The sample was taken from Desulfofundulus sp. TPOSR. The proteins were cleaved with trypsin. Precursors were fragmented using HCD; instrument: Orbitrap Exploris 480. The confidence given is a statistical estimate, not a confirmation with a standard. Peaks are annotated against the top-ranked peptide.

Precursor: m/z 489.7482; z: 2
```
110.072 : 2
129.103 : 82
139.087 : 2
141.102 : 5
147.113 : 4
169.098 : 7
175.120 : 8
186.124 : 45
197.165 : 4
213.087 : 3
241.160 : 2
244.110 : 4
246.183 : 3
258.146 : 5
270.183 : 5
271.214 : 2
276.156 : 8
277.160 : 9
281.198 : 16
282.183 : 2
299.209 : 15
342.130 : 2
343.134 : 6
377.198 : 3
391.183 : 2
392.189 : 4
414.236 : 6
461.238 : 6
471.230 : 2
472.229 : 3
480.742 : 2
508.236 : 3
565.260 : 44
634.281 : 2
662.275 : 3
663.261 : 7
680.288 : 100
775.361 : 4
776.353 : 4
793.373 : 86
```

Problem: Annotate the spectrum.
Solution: 169.10 is b2-NH3, 175.12 is y1, 186.12 is b2, 271.21 is a3, 281.20 is b3-H2O, 282.18 is b3-NH3, 299.21 is b3, 377.20 is y3, 414.24 is b4, 461.24 is y8^2, 480.74 is p-H2O^2, 508.24 is y4, 565.26 is y5, 663.26 is y6-NH3, 680.29 is y6, 776.35 is y7-NH3, 793.37 is y7

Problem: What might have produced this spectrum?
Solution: GKLN[Deamidated]GMAMR
Est. probability: 99%

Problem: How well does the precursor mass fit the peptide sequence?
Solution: Theoretical m/z = 489.7466, thus error = +3.3 ppm.

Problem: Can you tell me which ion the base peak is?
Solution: m/z: 680.288 | Ion: y6 | Description: the last 6 residues (NGMAMR), charge 1+

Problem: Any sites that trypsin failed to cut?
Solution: The enzyme failed to cut after K2, giving a count of 1.